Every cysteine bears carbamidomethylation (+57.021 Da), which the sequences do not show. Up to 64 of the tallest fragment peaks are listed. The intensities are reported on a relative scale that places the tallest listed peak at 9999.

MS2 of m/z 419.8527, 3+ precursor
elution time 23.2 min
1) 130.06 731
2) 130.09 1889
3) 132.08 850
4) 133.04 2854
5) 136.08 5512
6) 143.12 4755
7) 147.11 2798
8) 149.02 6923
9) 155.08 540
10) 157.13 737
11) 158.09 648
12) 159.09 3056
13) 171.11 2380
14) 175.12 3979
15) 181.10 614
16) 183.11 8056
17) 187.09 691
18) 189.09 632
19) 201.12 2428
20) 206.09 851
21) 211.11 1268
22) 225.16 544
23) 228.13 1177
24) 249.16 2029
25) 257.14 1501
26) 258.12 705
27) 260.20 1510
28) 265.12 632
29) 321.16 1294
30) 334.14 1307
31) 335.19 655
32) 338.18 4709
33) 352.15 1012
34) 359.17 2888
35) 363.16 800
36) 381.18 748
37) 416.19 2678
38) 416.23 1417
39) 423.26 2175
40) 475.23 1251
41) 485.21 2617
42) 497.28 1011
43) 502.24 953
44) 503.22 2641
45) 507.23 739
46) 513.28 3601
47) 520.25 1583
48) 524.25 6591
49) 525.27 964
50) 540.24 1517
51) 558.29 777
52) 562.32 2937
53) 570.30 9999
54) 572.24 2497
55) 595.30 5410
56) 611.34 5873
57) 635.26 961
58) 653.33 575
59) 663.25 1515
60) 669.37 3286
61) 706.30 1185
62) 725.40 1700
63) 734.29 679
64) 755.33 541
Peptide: RSDGSCAWYR, high
PTMs: only the fixed ones
Formula: C52H76N18O17S
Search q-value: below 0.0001
From protein: Metalloproteinase inhibitor 2 (Timp2, P25785)
Residues: 196-205
Precursor neutral mass: 1256.536 Da
Fragment matches:
ion	m/z
immonium C(cam)	133.04
immonium Y	136.08
y1-NH3	158.09
immonium W	159.09
y1	175.12
y2-NH3	321.16
y2	338.18
b3	359.17
b4	416.19
a5	475.23
b5-H2O	485.21
b5	503.22
y3-NH3	507.23
y4	595.30
a6	635.26
b6	663.25
a7	706.30
b7	734.29
y5	755.33

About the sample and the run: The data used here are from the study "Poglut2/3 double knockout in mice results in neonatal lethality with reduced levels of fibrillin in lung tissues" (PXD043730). Species sampled: Mus musculus. Digestion was done with trypsin. MS2 spectra: HCD, acquired on Q Exactive.